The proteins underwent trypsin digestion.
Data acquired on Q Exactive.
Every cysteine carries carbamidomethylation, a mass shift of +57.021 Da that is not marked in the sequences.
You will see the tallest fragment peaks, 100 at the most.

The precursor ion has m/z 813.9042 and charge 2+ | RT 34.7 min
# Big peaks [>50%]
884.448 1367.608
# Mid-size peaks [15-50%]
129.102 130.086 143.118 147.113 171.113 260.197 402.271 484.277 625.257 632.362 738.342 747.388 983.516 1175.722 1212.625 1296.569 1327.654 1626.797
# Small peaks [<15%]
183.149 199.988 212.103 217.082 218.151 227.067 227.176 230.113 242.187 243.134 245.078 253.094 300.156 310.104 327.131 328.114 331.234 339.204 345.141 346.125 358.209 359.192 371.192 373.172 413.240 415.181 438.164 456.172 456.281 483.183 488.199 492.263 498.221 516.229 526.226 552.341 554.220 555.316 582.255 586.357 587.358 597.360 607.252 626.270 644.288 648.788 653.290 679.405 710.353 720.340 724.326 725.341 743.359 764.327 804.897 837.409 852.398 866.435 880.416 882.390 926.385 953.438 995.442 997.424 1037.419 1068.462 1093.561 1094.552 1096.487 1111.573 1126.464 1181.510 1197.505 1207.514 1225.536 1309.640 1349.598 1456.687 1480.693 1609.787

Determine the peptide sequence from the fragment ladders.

Precursor m/z 813.9042, charge 2+, neutral mass 1625.794 Da.

y ions in order from the C-terminus, measured from water plus a proton (19.018):
y1 147.113: +128.095 = K
y2 260.197: +113.084 = L/I
y3 331.234: +71.037 = A
y4 402.271: +71.037 = A
y6 632.362: +230.091 = a gap that could be E + T, or M + V
y7 747.388: +115.026 = D
y8 884.448: +137.060 = H
y9 983.516: +99.068 = V
y10 1111.573: +128.057 = Q
y11 1212.625: +101.052 = T
y12 1327.654: +115.029 = D
y13 1456.687: +129.033 = E
Step from the final y ion to the whole peptide (MH+): 170.11 = a gap that could be A + V, or G + L/I

Series: b; read from: N-terminus; start: a proton (1.007):
b2 171.113: +170.106 = a gap that could be A + V, or G + L/I
b3 300.156: +129.043 = E
b4 415.181: +115.025 = D
b5 516.229: +101.048 = T
b6 644.288: +128.059 = Q
b7 743.359: +99.071 = V
b8 880.416: +137.057 = H
b9 995.442: +115.026 = D
b10 1096.487: +101.045 = T
b11 1225.536: +129.049 = E
b12 1296.569: +71.033 = A
b13 1367.608: +71.039 = A
b14 1480.693: +113.085 = L/I
Subtract the last b ion from the whole peptide (MH+, less water): 128.10 = K

Putting the steps together: <gap 170.106>EDTQVHDTEAALK. This is not a full sequence. Any L could be I.

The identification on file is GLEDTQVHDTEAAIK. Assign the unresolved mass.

- GL: calculated 170.106, observed 170.106
Whole peptide: calculated 1625.790 Da, measured 1625.794.

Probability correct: 99%
Ion assignments:
* 884.448 = y8
* 1367.608 = b13
* 1626.797 = prec
* 143.118 = a2
* 983.516 = y9
* 147.113 = y1
* 130.086 = y1-NH3
* 171.113 = b2
* 1327.654 = y12
* 1296.569 = b12
* 129.102 = y1-H2O
* 747.388 = y7
* 1212.625 = y11
* 260.197 = y2
* 402.271 = y4
* 632.362 = y6
* 1111.573 = y10
* 1225.536 = b11
* 331.234 = y3
* 1094.552 = y10-NH3
* 880.416 = b8
* 300.156 = b3
* 230.113 = internal TQ
* 1480.693 = b14
* 1349.598 = b13-H2O
* 516.229 = b5
* 995.442 = b9
* 1456.687 = y13
* 725.341 = b7-H2O
* 415.181 = b4
* 328.114 = internal EDT-H2O
* 483.183 = internal HDTE
* 644.288 = b6
* 1096.487 = b10
* 217.082 = internal DT
* 720.340 = y13-NH3++
* 743.359 = b7
* 498.221 = b9++
* 345.141 = internal DTQ
* 327.131 = internal DTQ-H2O
* 253.094 = internal HD
* 245.078 = internal ED
* 242.187 = y2-H2O
* 866.435 = y8-H2O
* 1093.561 = y10-H2O
* 227.067 = internal ED-H2O
* 243.134 = internal LE
* 804.897 = prec-H2O++
* 373.172 = internal TEAA
* 492.263 = y9++
* 1309.640 = y12-H2O
* 212.103 = internal TQ-H2O
* 346.125 = internal EDT
* 1207.514 = b11-H2O
* 648.788 = b12++